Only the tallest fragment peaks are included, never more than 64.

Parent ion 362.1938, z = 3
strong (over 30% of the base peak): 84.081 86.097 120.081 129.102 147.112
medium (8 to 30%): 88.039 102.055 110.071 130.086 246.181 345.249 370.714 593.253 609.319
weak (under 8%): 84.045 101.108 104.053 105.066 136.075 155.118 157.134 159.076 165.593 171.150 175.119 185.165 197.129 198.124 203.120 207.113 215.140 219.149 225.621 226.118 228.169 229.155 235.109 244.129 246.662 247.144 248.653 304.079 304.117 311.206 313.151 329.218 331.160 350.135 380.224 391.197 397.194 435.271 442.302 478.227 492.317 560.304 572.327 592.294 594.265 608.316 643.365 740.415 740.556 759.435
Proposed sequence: DKSFDFVVK [firm, 99%]
Molecular formula: C51H77N11O15; Matched intensity: 51%; Bonds covered: 7 of 8; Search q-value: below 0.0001; Order taken from the database: D1-K2
Ions assigned: imm(K-NH3) at 84.081, a1+ at 88.039, imm(K) at 101.108, imm(F) at 120.081, y1-H2O+ at 129.102, y1-NH3+ at 130.086, y1+ at 147.112, b2-H2O+ at 226.118, y2-H2O+ at 228.169, y2-NH3+ at 229.155, b2+ at 244.129, y2+ at 246.181, y4++ at 246.662, b3-H2O+ at 313.151, b3+ at 331.160, y3+ at 345.249, int. SFD at 350.135, b4+ at 478.227, y4+ at 492.317, b5+ at 593.253
Further peaks fit a co-eluting peptide: IVMPAHFLR, 3+, precursor 361.88. Ions: y1+ at 175.119, y3+ at 435.271, y4+ at 572.327, y5+ at 643.365, y6+ at 740.415

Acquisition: The sample was sourced from Maribacter sp. MAR_2009_72. Recorded for this sample: strain: MAR_2009_72 (DSM 29384); material: cells; medium: HaHa_100V with 0.3 g/L casamino acids; treatment: galactose; dose: 2 g/L; time: harvest at OD600 0.25. Protease for the digest: trypsin. For these measurements the instrument was Q Exactive HF and fragmentation was done by HCD.